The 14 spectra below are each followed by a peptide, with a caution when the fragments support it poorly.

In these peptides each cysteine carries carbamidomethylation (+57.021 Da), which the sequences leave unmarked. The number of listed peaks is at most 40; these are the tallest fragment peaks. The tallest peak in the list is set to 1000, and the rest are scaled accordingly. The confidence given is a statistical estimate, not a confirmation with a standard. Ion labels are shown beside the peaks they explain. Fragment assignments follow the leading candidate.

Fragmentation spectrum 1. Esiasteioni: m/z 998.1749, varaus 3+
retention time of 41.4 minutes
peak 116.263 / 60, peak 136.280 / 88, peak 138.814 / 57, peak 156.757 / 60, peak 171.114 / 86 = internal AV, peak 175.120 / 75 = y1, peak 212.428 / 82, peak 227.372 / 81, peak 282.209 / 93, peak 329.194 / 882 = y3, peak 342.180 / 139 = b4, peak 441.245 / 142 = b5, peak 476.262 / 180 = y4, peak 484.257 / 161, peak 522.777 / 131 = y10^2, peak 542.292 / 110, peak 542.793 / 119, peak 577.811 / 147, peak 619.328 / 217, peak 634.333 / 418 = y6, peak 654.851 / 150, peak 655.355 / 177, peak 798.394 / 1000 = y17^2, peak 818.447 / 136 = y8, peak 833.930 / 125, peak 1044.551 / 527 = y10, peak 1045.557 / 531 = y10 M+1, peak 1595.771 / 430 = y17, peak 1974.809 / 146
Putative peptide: AAAQVGTAAATAVATAAPAGGGPDPEALSAFPGR (high)
Organism: Homo sapiens
Order taken from the database: A1-Q4, G6-A17, P18-D24, P25-E26, A27-L28, S29-A30, P32-G33

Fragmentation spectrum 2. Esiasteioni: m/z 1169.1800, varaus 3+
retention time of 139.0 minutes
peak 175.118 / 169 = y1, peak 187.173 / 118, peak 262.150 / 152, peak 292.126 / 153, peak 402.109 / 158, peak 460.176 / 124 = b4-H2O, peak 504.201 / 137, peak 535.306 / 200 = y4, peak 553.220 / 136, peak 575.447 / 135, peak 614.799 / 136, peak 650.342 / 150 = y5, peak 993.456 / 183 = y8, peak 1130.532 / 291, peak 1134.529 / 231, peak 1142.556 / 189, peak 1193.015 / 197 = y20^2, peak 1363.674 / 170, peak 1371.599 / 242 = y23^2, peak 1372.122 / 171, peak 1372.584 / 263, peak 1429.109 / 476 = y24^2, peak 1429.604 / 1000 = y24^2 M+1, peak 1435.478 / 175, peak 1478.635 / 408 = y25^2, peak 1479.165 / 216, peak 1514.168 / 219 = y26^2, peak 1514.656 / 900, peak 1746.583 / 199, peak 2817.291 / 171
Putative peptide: ADYQAVDDEIEANLEEFDISEDDIDDGFRR with an M+1 precursor (high)
Organism: Homo sapiens
Order taken from the database: A1-Q4, D8-I10, E11-D22, D23-D25, G27-R29

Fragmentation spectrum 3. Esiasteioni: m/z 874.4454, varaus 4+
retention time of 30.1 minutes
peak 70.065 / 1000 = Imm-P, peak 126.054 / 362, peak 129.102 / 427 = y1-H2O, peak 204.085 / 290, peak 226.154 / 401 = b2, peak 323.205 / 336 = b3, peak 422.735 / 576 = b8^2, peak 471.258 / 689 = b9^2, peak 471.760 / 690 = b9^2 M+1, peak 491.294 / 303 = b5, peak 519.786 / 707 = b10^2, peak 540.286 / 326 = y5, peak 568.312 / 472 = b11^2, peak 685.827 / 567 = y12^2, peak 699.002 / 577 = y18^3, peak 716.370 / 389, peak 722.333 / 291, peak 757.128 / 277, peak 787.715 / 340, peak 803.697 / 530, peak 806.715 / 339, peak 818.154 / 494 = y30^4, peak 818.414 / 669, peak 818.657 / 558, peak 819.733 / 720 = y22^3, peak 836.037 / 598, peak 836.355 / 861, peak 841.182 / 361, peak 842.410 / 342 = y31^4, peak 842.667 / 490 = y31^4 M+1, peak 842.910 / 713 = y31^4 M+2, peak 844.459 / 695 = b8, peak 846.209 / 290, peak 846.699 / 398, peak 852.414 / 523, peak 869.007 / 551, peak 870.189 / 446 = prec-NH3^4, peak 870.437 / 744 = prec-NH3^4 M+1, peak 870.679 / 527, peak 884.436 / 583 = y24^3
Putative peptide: KPPPAPQQPPPPPAPHPQQHPQQHPQN[Deamidated]QAHGK (low); KPPPAPQQPPPPPAPHPQQHPQQ[Deamidated]HPQNQAHGK (very low); KPPPAPQQPPPPPAPHPQQHPQ[Deamidated]QHPQNQAHGK (very low); KPPPAPQQPPPPPAPHPQQHPQQHPQ[Deamidated]NQAHGK (very low)
Organism: Homo sapiens

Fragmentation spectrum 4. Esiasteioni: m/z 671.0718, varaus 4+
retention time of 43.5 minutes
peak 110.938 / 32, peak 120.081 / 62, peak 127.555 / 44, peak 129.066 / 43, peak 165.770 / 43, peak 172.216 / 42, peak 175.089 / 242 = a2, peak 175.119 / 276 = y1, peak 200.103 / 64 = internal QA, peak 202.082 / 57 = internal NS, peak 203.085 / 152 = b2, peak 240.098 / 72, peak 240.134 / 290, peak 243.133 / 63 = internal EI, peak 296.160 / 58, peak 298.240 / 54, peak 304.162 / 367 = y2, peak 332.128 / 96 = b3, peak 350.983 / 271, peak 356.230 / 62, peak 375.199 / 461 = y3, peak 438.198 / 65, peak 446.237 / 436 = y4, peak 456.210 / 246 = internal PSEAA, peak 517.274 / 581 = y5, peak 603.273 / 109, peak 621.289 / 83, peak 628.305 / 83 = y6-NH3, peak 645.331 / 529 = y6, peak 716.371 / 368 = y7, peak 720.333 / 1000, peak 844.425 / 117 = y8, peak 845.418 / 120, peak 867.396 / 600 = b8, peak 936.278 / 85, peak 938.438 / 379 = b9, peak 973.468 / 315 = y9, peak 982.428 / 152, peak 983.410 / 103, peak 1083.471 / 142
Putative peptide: MAEIGEHVAPSEAANSLEQAQAAAER with an M+1 precursor (high)
Organism: Homo sapiens
Order taken from the database: M1-A2, I4-V8, P10-L17

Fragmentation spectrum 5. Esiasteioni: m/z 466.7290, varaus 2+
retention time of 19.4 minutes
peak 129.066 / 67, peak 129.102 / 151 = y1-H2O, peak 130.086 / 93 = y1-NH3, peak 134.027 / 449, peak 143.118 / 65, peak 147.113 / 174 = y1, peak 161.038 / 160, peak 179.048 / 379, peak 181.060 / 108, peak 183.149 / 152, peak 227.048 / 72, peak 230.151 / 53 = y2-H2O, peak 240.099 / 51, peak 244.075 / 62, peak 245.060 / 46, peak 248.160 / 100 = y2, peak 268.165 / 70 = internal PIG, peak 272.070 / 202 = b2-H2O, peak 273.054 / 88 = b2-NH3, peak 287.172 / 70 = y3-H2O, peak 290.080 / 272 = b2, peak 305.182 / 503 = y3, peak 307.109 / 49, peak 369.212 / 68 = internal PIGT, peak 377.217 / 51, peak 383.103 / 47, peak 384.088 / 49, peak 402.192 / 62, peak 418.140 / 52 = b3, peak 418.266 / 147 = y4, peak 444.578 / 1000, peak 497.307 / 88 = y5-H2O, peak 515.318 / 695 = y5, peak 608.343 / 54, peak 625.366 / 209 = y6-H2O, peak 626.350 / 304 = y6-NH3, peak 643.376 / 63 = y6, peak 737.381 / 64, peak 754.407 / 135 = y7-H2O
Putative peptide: CQ[Deamidated]QPIGTK (very high)
Organism: Homo sapiens
Order taken from the database: C1-Q2

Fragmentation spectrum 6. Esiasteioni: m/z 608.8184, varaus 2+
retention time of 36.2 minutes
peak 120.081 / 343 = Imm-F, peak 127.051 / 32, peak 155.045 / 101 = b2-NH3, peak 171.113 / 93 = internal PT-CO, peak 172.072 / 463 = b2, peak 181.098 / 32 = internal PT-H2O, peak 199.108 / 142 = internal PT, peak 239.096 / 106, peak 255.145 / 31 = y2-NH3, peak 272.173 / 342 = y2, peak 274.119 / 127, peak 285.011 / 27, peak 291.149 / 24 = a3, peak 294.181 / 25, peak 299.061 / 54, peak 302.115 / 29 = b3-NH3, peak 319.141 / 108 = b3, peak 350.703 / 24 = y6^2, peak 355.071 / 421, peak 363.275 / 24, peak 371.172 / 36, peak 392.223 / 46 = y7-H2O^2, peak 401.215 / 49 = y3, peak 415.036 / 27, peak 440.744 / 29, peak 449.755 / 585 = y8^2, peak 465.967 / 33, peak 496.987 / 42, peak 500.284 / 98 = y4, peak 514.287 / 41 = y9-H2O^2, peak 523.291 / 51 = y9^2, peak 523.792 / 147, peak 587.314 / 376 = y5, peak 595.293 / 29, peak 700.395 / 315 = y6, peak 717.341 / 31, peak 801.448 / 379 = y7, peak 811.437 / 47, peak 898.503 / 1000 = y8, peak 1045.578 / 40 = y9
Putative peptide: GNFPTLSVQ[Deamidated]PR (very high)
Organism: Homo sapiens
Order taken from the database: G1-N2, P10-R11

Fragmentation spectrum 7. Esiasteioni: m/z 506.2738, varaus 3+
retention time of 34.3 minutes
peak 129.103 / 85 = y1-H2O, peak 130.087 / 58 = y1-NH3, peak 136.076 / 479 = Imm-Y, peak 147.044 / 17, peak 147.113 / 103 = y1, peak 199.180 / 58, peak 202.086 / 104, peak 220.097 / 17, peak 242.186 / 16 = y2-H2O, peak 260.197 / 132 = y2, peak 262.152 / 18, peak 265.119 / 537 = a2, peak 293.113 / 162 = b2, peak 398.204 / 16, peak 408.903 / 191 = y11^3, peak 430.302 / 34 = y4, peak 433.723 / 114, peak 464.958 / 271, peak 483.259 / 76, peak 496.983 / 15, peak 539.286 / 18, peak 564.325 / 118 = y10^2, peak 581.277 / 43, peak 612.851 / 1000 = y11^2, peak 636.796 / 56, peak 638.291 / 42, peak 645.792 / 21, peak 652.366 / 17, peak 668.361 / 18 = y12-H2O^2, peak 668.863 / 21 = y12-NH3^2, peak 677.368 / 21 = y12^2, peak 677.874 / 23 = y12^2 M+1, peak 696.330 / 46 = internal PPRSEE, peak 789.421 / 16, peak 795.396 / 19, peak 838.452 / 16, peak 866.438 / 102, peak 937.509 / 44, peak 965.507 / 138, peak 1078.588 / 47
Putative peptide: YEPPRSEEVAVLK (very high)
Organism: Homo sapiens
Order taken from the database: P4-V9, A10-V11

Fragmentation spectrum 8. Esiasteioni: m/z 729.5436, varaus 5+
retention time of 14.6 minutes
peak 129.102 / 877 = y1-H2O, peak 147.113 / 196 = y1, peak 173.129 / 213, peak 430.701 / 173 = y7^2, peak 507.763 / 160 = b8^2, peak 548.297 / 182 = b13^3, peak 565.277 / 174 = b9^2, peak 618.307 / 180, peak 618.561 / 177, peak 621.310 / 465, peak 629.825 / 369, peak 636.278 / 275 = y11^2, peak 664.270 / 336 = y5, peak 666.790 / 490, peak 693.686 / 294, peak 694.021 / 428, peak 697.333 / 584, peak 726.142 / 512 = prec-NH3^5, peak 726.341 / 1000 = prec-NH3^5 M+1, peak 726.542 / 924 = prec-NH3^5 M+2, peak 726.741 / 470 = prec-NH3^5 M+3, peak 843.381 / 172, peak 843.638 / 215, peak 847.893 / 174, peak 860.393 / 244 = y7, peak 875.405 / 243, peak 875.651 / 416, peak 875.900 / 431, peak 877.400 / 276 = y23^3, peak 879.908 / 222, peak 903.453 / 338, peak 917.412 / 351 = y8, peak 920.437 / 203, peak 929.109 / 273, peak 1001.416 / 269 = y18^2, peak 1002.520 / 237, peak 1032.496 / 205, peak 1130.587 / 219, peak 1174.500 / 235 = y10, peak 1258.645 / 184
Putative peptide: KQQEKEDKDEKKKGEDEDKGPPCGPVNCNEK (high)
Organism: Homo sapiens
Order taken from the database: K1-K8, E10-K13, G14-G20, P22-C23, P25-V26, N27-E30
Likely co-fragmented peptide: TVQQVNQEKQEK (2+), giving 903.453 y7; 1002.520 y8; 1130.587 y9; 1258.645 y10

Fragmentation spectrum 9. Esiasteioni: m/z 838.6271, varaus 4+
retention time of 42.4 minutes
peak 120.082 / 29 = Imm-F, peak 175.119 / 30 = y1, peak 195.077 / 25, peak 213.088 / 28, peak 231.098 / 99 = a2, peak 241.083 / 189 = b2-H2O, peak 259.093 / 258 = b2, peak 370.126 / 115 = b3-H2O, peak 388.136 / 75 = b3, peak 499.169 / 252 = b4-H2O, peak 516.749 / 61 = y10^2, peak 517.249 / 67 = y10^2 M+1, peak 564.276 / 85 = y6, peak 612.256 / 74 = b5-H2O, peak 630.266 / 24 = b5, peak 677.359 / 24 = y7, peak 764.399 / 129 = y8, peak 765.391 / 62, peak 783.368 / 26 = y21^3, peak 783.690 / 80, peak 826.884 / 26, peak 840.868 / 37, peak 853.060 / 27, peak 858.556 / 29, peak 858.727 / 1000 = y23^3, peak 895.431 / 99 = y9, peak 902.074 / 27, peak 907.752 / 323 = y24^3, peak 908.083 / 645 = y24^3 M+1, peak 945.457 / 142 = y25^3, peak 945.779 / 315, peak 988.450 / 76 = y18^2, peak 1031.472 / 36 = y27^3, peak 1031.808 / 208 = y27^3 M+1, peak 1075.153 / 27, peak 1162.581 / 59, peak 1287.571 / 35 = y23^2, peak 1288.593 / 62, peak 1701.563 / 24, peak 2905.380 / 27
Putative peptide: EEEELFPESERPEMLSEQEHMSISGSSAR with an M+1 precursor (high)
Organism: Homo sapiens
Order taken from the database: P7-E8, S9-R11, P12-E19, S24-A28

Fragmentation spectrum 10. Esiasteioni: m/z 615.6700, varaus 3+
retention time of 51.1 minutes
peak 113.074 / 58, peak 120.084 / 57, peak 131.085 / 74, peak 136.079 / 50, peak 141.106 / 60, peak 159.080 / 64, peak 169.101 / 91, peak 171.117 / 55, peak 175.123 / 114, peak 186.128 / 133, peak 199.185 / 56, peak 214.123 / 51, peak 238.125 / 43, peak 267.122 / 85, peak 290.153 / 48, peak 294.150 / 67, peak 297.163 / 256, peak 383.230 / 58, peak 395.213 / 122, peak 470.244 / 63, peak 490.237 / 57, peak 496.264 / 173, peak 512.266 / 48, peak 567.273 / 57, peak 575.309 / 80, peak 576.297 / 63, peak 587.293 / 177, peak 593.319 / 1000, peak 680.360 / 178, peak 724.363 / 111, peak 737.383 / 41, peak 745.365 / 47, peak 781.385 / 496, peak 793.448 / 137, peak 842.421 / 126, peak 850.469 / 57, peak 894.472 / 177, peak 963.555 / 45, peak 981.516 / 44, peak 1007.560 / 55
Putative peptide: [Acetyl]-LGAPSEKLIMGIPTYGR (low)

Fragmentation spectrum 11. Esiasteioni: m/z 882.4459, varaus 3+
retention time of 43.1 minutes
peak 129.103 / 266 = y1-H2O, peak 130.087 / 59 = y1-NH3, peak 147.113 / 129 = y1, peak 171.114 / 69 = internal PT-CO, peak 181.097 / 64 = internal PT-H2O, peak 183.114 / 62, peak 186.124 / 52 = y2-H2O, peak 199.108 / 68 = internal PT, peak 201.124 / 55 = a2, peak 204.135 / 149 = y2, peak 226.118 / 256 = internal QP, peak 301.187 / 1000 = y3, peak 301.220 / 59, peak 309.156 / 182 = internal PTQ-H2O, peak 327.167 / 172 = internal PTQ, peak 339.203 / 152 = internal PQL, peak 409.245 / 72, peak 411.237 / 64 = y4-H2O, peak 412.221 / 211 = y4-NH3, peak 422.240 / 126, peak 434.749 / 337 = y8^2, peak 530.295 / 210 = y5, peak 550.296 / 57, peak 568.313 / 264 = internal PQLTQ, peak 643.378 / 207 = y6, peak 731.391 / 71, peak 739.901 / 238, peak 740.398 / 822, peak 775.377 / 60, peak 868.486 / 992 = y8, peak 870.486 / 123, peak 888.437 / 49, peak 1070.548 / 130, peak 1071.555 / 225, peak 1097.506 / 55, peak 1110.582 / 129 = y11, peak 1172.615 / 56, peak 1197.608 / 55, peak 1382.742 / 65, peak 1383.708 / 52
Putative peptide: LDPTQTSFLKMADSGGQPQLTQPGK (high)
Organism: Homo sapiens
Order taken from the database: L1-S14, G15-Q17, P18-Q19, T21-Q22

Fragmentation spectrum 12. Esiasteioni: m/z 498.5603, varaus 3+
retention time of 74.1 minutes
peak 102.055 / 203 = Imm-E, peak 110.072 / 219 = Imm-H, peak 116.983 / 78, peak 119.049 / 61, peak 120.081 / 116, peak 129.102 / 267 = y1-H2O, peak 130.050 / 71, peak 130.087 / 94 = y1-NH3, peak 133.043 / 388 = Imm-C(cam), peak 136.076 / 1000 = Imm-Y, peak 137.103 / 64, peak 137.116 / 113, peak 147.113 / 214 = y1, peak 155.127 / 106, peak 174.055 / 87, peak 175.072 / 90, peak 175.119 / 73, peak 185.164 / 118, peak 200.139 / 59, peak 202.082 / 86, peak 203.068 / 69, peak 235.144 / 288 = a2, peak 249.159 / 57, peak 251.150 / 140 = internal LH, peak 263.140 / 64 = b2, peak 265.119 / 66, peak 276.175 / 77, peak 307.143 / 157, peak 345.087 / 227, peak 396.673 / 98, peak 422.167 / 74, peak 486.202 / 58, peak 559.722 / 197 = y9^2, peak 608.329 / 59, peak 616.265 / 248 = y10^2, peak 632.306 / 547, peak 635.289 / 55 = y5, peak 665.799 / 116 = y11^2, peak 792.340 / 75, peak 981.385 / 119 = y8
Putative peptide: YVLHCQ[Deamidated]GTEEEK (very high)
Organism: Homo sapiens
Order taken from the database: C5-G7, T8-E11

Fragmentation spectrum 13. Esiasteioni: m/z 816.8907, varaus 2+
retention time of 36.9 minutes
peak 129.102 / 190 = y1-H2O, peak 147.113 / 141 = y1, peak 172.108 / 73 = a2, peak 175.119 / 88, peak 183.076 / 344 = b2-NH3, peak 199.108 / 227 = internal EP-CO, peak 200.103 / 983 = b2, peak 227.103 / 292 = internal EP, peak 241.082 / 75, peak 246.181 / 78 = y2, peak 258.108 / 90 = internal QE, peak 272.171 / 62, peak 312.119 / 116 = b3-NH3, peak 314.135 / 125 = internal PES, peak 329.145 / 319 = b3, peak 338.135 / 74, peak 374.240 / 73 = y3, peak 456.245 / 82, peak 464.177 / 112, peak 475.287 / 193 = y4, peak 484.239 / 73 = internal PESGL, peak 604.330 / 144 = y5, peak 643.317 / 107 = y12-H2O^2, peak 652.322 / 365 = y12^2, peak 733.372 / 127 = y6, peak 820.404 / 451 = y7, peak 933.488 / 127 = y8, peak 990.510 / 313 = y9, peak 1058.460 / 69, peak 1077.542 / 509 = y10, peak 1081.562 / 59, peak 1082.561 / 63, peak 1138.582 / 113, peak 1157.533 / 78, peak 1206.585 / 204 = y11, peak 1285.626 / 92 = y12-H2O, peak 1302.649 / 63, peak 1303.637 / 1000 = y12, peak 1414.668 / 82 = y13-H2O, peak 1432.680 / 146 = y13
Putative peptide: AQEPESGLSEETQVK with an M+1 precursor (high)
Organism: Homo sapiens
Order taken from the database: A1-Q2

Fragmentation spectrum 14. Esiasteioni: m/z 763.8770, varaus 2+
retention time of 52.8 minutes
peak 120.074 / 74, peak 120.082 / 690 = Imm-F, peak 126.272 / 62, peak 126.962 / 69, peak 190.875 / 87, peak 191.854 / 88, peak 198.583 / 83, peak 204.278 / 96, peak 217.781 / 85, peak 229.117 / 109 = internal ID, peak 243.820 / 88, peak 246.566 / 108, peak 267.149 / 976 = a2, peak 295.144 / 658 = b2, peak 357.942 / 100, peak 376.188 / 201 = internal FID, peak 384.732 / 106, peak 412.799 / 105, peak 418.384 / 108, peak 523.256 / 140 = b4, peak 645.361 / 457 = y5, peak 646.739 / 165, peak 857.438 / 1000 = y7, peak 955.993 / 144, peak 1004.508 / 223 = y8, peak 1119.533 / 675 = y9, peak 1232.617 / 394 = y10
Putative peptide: FFIDFPDLVEQ[Deamidated]R (high)
Organism: Homo sapiens
Order taken from the database: P6-D7, L8-R12

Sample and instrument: Sampled organism(s): Homo sapiens. Cleaved with trypsin. Fragmentation by HCD.